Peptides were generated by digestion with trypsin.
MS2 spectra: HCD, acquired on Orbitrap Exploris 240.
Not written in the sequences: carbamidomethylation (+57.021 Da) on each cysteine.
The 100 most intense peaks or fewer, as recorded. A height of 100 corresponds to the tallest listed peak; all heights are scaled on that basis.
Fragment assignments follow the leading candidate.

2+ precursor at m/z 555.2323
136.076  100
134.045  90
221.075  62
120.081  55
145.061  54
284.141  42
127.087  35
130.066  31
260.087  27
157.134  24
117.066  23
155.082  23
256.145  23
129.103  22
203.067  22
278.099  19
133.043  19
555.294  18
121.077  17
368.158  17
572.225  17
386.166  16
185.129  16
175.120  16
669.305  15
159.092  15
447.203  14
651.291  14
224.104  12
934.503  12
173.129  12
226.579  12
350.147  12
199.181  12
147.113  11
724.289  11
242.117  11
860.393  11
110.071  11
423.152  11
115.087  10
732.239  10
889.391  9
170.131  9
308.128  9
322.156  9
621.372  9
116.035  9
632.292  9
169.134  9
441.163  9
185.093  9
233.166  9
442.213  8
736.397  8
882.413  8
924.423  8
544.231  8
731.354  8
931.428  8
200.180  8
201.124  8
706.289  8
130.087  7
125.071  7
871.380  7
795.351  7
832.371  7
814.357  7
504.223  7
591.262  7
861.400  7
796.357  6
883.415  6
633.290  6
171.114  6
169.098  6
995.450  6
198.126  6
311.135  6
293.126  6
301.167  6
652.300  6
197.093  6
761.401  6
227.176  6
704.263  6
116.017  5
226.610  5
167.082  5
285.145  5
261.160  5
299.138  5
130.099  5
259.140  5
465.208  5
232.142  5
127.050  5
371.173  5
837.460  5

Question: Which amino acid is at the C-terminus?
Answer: Residue: aspartate (D).

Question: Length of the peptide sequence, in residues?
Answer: 11 residues in total.

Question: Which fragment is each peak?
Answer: {"116.035": "y1-18", "117.066": "internal-SG-28", "127.050": "internal-SG-18", "127.087": "a2", "134.045": "y1", "136.076": "immonium Y", "145.061": "internal-SG", "155.082": "b2", "159.092": "immonium W", "167.082": "internal-PS-18", "185.093": "internal-PS", "203.067": "y2-18", "221.075": "y2", "224.104": "b3-18", "242.117": "b3", "256.145": "internal-PW-28", "260.087": "y3-18", "278.099": "y3", "284.141": "internal-PW", "285.145": "internal-PW isotope", "299.138": "b4", "308.128": "internal-YGS", "368.158": "b5-18", "371.173": "internal-SPW", "386.166": "b5", "423.152": "y4-18", "441.163": "y4", "447.203": "internal-PWY", "465.208": "b6-18", "504.223": "internal-PWYG", "591.262": "internal-PWYGS", "651.291": "b7-18", "652.300": "b7-18 isotope", "669.305": "b7", "706.289": "y6-18", "724.289": "y6", "814.357": "b8-18", "832.371": "b8", "871.380": "b9-18", "889.391": "b9"}

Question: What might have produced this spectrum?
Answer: GPSGSPWYGSD (prob. 99%)